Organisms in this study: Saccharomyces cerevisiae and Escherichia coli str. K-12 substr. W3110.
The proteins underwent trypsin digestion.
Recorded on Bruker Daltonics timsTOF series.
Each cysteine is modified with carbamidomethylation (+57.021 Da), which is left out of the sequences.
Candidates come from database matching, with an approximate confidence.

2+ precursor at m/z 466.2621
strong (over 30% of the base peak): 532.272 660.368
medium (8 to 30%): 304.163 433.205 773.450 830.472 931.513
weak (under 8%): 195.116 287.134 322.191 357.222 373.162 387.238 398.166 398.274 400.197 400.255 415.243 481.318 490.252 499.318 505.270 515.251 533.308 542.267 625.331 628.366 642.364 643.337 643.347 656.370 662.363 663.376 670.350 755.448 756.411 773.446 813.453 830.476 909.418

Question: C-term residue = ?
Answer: The residue is arginine (R).

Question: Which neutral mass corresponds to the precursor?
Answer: M = (m/z − 1.00728) × 2 = 930.510 Da.

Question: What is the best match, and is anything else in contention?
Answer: TGLKVEER, near certain, 99%

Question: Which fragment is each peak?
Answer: 304.163 y2 | 433.205 y3 | 532.272 y4 | 660.368 y5 | 773.450 y6 | 830.472 y7 | 400.255 b4 | 628.366 b6 | 287.134 y2-17 | 643.337 y5-17 | 813.453 y7-17 | 481.318 b5-18 | 931.513 p | 398.274 internal GLKV

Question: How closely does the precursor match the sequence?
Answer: Calculated m/z: 466.2640; error: -4.1 ppm.